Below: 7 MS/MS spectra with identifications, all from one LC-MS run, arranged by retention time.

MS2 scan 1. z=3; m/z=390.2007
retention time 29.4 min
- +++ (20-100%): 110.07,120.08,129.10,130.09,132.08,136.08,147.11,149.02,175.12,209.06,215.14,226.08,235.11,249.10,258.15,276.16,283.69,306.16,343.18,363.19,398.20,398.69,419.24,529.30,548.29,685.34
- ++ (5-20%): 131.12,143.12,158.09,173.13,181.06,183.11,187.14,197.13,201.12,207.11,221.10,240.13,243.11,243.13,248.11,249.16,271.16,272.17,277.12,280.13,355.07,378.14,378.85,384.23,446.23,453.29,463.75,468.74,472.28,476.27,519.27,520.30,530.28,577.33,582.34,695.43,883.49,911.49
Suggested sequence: NQLQHELMR
Chance of being right: 99%
Alternative assignments: nothing close
Error: -1.4 ppm; Explained intensity: 37%; Residues whose order the peaks leave open: N1-Q2, L3-Q4
Annotated peaks: 110.07 H immonium; 158.09 y1-NH3; 175.12 y1; 226.08 b2-NH3; 243.11 b2; 306.16 y2; 343.18 y5^2; 398.20 y6-H2O^2; 398.69 y6-NH3^2; 419.24 y3; 463.75 y7^2; 519.27 y8-NH3^2; 548.29 y4; 685.34 y5

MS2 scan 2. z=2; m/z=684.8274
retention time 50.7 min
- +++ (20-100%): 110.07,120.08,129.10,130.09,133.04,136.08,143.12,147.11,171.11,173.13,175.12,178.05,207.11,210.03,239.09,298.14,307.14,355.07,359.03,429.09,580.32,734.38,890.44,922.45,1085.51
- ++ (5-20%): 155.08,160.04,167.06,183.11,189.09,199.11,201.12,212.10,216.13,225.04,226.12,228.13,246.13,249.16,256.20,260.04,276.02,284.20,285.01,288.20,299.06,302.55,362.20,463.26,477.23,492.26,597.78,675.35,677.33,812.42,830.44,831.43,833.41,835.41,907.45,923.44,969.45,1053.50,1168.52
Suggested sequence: VTDYGGVQEIC[Carbamidomethyl]K
Chance of being right: 99%
Alternative assignments: nothing close
Error: +0.8 ppm; Explained intensity: 29%; Residues whose order the peaks leave open: V1-T2, G6-V7, Q8-I10
Annotated peaks: 129.10 y1-H2O; 130.09 y1-NH3; 133.04 C(cam) immonium; 136.08 Y immonium; 147.11 y1; 173.13 a2; 183.11 b2-H2O; 201.12 b2; 298.14 b3-H2O; 307.14 y2; 677.33 y5; 833.41 y7; 890.44 y8; 1053.50 y9; 1168.52 y10
Looks chimeric with: VAIYSTGSIDSQK, 2+, precursor 684.85. Ions: 171.11 b2; 284.20 b3; 362.20 y3; 477.23 y4; 835.41 y8; 922.45 y9; 1085.51 y10

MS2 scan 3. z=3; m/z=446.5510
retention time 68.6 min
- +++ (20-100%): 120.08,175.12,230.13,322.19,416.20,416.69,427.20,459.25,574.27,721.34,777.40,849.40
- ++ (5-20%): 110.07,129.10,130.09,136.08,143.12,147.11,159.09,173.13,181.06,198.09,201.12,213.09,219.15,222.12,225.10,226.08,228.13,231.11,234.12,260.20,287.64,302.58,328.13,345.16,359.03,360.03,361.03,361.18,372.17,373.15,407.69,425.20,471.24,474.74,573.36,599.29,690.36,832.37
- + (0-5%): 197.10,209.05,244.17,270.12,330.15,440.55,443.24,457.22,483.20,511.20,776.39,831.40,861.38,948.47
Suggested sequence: QNFVQFDHFR
Chance of being right: 99%
Alternative assignments: nothing close
Error: -0.1 ppm; Explained intensity: 59%; Residues whose order the peaks leave open: Q1-F3
Annotated peaks: 110.07 H immonium; 120.08 F immonium; 175.12 y1; 225.10 b2-H2O; 226.08 b2-NH3; 228.13 int(VQ); 230.13 y3^2; 287.64 y4^2; 322.19 y2; 361.18 y5^2; 372.17 b3-H2O; 373.15 b3-NH3; 416.20 y6-H2O^2; 416.69 y6-NH3^2; 425.20 y6^2; 440.55 precursor-H2O^3; 459.25 y3; 471.24 b4-H2O; 474.74 y7^2; 574.27 y4; 599.29 b5-H2O; 721.34 y5; 831.40 y6-H2O; 832.37 y6-NH3; 849.40 y6; 948.47 y7

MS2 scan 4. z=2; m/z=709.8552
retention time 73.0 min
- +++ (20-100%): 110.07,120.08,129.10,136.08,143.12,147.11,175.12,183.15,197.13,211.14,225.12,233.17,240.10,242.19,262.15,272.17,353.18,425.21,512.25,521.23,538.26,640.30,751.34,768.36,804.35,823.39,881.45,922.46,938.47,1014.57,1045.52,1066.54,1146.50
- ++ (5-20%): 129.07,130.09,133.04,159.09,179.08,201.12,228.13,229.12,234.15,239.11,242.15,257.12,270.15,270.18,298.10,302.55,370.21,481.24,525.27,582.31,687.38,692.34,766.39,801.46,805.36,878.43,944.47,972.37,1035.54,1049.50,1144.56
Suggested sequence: [Gln->pyro-Glu]-QLQQGLQQSYSR
Chance of being right: 99%
Alternative assignments: nothing close
Error: +0.6 ppm; Explained intensity: 46%; Residues whose order the peaks leave open: Q1-L2
Annotated peaks: 136.08 Y immonium; 175.12 y1; 197.13 a2; 225.12 b2; 242.15 int(LQ); 257.12 int(QQ); 262.15 y2; 353.18 b3; 370.21 int(LQQ); 425.21 y3; 481.24 b4; 512.25 y4; 521.23 b5-NH3; 538.26 b5; 640.30 y5; 751.34 y6-NH3; 768.36 y6; 881.45 y7; 938.47 y8; 1049.50 y9-NH3; 1066.54 y9

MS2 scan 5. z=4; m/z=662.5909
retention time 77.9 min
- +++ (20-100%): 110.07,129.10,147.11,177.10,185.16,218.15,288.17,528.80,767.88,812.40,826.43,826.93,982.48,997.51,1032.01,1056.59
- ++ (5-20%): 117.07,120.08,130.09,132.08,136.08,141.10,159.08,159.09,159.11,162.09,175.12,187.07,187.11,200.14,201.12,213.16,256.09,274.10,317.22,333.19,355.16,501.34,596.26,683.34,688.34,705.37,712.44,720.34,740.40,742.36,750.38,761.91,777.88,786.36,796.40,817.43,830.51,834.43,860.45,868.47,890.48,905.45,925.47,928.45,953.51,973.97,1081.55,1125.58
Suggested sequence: IVGESVVDEKAEEHKEQFTAFVR
Chance of being right: 99%
Alternative assignments: nothing close
Error: +2.1 ppm; Explained intensity: 34%; Residues whose order the peaks leave open: I1-V2, G3-E4, D8-E9, A11-K15, F18-V22
Annotated peaks: 110.07 H immonium; 120.08 F immonium; 175.12 y1; 185.16 a2; 213.16 b2; 256.09 int(GES-H2O); 274.10 int(GES); 288.17 y5-H2O^2; 688.34 y17^3; 740.40 y6; 750.38 y19^3; 796.40 y13^2; 812.40 y21^3; 860.45 y14^2; 868.47 y7; 928.45 b9; 973.97 y16-NH3^2; 982.48 y16^2; 997.51 y8; 1032.01 y17^2; 1081.55 y18^2

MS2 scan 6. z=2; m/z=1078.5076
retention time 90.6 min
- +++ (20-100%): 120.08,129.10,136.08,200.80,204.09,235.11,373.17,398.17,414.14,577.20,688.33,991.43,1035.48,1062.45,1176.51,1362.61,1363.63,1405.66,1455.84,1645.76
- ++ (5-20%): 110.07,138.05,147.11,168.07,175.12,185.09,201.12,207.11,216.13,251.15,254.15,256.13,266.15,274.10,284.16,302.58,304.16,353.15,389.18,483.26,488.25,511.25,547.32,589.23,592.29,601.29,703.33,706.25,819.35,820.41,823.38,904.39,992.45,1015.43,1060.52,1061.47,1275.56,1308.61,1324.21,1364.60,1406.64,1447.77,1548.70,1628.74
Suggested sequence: AYYLPSVSVNASSESPAEER
Chance of being right: 99%
Alternative assignments: nothing close
Error: -2.9 ppm; Explained intensity: 48%; Residues whose order the peaks leave open: A1-Y2, S6-V7, S8-V9, N10-A11, S13-E14, P16-E18
Annotated peaks: 136.08 Y immonium; 175.12 y1; 185.09 int(PS); 207.11 a2; 235.11 b2; 256.13 int(SPA); 266.15 int(PSV-H2O); 284.16 int(PSV); 304.16 y2; 398.17 b3; 511.25 b4; 601.29 y5; 688.33 y6; 823.38 y16^2; 904.39 y8; 991.43 y9; 1176.51 y11; 1362.61 y13; 1548.70 y15; 1628.74 y16-NH3; 1645.76 y16

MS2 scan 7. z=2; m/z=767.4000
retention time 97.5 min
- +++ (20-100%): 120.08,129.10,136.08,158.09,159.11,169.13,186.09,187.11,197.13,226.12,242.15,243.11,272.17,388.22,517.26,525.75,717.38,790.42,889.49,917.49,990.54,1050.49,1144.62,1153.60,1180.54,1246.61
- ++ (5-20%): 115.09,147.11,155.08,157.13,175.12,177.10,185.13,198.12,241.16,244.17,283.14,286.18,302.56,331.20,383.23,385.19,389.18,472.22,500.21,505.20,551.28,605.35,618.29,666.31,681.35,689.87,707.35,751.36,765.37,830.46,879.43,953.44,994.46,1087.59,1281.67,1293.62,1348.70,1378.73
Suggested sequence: NAGFGGLSLSIEGPSK
Chance of being right: 99%
Alternative assignments: nothing close
Error: +1.3 ppm; Explained intensity: 26%; Residues whose order the peaks leave open: N1-A2, G6-L7, S10-I11, P14-S15
Annotated peaks: 120.08 F immonium; 129.10 y1-H2O; 147.11 y1; 158.09 a2; 186.09 b2; 243.11 b3; 331.20 y3; 388.22 y4; 517.26 y5; 717.38 y7; 830.46 y8; 917.49 y9; 1087.59 y11; 1144.62 y12; 1348.70 y14
Looks chimeric with: GVPQYTVGQYGIPR, 2+, precursor 767.90. Ions: 175.12 y1; 272.17 y2; 790.42 y7; 889.49 y8; 990.54 y9; 1153.60 y10

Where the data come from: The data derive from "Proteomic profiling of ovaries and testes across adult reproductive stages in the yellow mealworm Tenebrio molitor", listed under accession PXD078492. The sample originates from Tenebrio molitor. Sample details: material: ovary; time: 1 days post-eclosion. Protease for the digest: trypsin. Fragmentation by HCD; spectra measured on Q Exactive HF.